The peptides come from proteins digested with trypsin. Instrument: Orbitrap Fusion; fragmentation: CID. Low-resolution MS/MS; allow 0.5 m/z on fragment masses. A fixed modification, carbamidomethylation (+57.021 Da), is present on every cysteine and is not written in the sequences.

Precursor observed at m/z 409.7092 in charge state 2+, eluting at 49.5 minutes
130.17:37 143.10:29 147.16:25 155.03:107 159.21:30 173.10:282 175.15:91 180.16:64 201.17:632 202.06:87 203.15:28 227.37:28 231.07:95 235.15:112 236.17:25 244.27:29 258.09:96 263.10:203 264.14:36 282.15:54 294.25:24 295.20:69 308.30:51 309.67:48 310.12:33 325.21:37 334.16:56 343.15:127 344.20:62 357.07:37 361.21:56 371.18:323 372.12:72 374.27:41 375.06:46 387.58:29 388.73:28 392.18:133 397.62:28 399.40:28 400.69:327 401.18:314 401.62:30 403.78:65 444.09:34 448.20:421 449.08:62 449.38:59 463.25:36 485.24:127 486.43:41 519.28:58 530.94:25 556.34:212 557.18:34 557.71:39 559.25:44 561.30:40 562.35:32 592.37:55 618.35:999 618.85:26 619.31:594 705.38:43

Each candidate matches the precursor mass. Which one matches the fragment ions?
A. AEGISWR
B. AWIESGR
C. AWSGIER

Answer A: AEGISWR.

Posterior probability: 0.99
Fragment assignments:
mz,ion
173.10,a2
175.15,y1
201.17,b2
258.09,b3
343.15,y2-18 or a4
361.21,y2
371.18,b4
372.12,b4 M+1
400.69,p-18(2+)
448.20,y3
449.08,y3 M+1
561.30,y4
618.35,y5